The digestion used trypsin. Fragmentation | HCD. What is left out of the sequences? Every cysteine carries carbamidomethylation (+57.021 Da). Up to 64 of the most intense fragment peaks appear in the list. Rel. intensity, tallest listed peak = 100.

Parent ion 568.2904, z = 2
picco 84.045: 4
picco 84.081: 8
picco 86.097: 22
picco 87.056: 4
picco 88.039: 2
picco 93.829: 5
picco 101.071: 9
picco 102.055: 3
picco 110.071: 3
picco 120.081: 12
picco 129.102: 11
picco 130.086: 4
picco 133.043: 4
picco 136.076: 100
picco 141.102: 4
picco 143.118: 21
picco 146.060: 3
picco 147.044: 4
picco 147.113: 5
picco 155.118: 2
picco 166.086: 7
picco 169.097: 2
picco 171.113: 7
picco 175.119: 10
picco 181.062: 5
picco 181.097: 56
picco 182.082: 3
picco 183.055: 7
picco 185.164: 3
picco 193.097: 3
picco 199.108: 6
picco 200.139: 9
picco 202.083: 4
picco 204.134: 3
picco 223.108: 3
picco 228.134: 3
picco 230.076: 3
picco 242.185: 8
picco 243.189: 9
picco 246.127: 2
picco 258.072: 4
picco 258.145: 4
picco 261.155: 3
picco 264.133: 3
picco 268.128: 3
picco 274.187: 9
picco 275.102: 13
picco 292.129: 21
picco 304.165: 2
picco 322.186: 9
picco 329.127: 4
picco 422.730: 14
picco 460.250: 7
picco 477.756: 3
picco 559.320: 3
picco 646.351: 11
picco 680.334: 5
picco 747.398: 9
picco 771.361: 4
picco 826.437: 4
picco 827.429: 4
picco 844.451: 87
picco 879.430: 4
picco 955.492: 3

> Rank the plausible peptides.
YQPTSVGEVR (confident)

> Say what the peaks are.
y_1 = 175.119; y_2 = 274.187; y_4 = 460.250; y_5 = 559.320; y_6 = 646.351; y_7 = 747.398; y_8 = 844.451; y_8(2+) = 422.730; b_2 = 292.129; y_8-H2O = 826.437; y_8-NH3 = 827.429; y_9-H2O(2+) = 477.756; b_2-NH3 = 275.102; a_2 = 264.133; internal PT-CO = 171.113; internal PT-H2O = 181.097; internal PT = 199.108; immonium E-H2O = 84.045; immonium Q = 101.071; immonium E = 102.055; immonium Y = 136.076

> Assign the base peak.
The ion immonium Y accounts for m/z 136.076: the immonium ion of tyrosine.

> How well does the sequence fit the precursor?
The deviation from the calculated m/z of 568.2907 is -0.6 ppm.

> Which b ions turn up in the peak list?
b2.